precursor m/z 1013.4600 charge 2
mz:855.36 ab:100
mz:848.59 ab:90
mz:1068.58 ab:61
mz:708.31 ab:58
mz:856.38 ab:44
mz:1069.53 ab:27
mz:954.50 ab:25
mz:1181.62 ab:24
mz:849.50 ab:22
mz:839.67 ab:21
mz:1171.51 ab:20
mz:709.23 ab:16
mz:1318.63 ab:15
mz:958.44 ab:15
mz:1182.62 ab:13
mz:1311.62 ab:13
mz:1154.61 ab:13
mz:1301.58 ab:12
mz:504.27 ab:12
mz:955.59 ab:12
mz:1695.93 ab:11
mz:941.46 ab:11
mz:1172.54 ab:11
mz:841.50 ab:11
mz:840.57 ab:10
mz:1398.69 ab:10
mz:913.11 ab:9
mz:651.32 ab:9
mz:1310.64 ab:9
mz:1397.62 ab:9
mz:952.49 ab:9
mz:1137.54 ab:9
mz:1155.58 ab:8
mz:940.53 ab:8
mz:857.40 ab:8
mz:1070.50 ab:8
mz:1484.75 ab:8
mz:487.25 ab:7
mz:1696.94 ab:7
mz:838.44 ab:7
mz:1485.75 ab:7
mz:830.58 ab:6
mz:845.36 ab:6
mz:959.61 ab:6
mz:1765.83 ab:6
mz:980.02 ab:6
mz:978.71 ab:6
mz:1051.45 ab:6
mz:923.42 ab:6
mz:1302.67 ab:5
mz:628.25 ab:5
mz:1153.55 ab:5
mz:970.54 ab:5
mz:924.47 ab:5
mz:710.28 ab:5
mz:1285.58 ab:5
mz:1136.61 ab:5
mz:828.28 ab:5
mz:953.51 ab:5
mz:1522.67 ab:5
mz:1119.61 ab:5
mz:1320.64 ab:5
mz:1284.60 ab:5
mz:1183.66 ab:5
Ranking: {"SNEPNSSEINVFGFQDNK": 0.99}
Modified residues: none
Formula: C86H128N24O33
Calculated monoisotopic mass: 2024.9076 Da
Mass error: -1.0 ppm
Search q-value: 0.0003
Protein: Lipoprotein (mhp695, Q5ZZL3)
Position in protein: 230-247
Protein's organism: Mesomycoplasma hyopneumoniae
Residues the ladder does not order: S1-N2, P4-N5, Q15-D16, N17-K18
Annotated peaks: y(4)-NH3 = 487.25; y(4) = 504.27; y(5) = 651.32; y(6) = 708.31; y(6) isotope = 709.23; b(8)-NH3 = 828.28; y(7)-NH3 = 838.44; b(8) = 845.36; y(15)^2+ = 848.59; y(7) = 855.36; y(7) isotope = 856.38; y(16)^2+ = 913.11; b(9)-NH3 = 941.46; y(8) = 954.50; y(8) isotope = 955.59; b(9) = 958.44; b(9) isotope = 959.61; y(9)-NH3 = 1051.45; y(9) = 1068.58; y(9) isotope = 1069.53; b(11)-H2O = 1153.55; b(11)-NH3 = 1154.61; b(11)-NH3 isotope = 1155.58; b(11) = 1171.51; b(11) isotope = 1172.54; y(10) = 1181.62; y(10) isotope = 1182.62; b(12)-NH3 = 1301.58; b(12)-NH3 isotope = 1302.67; y(11) = 1310.64; b(12) = 1318.63; y(12) = 1397.62; y(12) isotope = 1398.69; y(13) = 1484.75; y(13) isotope = 1485.75; b(14) = 1522.67; y(15) = 1695.93; y(15) isotope = 1696.94; b(16) = 1765.83

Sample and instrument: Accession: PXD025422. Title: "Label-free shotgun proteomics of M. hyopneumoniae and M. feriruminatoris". The study covers Mesomycoplasma hyopneumoniae 232 and Mycoplasma feriruminatoris. Washed cell pellets lysed in urea or SDS (FASP) buffer, reduced, alkylated, digested with Lys-C then trypsin, C18 desalted; nanoLC C18 120 min gradient on LTQ-Orbitrap Velos Pro, positive DDA top-20 CID. Sample details: strain: 232; material: cells; medium: Hayflick medium without glucose with 0.5% sodium pyruvate; time: 48 h growth. Cleaved with trypsin. Spectra from LTQ Orbitrap Velos, fragmentation method CID. Expect fragment mass errors of up to 0.5 m/z.